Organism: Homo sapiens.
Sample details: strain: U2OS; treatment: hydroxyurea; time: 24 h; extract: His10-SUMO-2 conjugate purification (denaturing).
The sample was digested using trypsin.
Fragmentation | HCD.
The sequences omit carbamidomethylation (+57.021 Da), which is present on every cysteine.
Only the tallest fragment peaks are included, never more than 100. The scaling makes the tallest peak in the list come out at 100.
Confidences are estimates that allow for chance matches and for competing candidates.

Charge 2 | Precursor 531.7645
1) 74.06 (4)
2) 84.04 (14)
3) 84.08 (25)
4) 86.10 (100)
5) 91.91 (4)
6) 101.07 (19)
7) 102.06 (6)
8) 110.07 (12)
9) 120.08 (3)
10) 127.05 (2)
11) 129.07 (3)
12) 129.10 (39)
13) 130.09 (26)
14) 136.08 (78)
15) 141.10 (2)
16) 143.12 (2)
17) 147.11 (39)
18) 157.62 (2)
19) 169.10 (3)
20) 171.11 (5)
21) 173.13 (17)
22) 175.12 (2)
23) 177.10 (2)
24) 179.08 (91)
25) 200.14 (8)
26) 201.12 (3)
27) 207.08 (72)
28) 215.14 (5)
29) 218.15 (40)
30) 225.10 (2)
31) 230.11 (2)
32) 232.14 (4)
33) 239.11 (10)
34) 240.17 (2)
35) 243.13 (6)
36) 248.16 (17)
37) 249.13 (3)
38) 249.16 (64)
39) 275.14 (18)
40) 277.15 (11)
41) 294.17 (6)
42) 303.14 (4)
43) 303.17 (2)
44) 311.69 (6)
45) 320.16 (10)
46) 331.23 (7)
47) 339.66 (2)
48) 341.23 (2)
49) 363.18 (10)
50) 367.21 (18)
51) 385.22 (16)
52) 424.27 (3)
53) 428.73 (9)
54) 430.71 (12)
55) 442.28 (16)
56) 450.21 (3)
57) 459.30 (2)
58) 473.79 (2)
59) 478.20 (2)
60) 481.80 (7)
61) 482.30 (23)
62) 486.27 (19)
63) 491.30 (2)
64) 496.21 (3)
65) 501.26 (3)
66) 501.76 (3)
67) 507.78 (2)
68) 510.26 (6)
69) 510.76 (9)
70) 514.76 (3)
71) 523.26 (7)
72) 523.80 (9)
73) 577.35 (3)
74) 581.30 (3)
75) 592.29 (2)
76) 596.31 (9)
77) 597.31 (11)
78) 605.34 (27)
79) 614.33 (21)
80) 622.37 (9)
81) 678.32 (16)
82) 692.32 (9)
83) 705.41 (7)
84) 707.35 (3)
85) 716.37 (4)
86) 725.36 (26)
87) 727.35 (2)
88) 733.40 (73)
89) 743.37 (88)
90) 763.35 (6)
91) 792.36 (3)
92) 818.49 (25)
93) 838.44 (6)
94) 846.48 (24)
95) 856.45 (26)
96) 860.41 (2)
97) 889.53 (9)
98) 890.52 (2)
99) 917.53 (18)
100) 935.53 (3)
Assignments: 74.06 imm T, 84.04 imm E-H2O, 84.08 imm K-NH3, 86.10 imm L/I, 101.07 imm Q, 102.06 imm E, 110.07 imm H, 129.10 y1-H2O, 130.09 y1-NH3, 136.08 imm Y, 147.11 y1, 179.08 a1, 207.08 b1, 215.14 IE-CO internal, 230.11 QT internal, 239.11 TH internal, 243.13 IE internal, 248.16 y2, 320.16 b2, 363.18 y6-H2O²⁺, 367.21 y3-H2O, 385.22 y3, 428.73 y7²⁺, 486.27 y4, 496.21 EQTH internal, 523.26 p-NH3²⁺, 596.31 y5-H2O, 614.33 y5, 725.36 y6-H2O, 743.37 y6, 838.44 y7-H2O, 856.45 y7
Matches:
#1 [Carbamyl]-YIEQTHTK: 99%
Chemical formula: C46H71N13O16
Bond coverage: 7 of 7
Source protein: DNA endonuclease RBBP8 (RBBP8, Q99708)
Protein positions: 186-193
Species: Homo sapiens
Precursor neutral mass: 1061.514 Da
Order taken from the database: none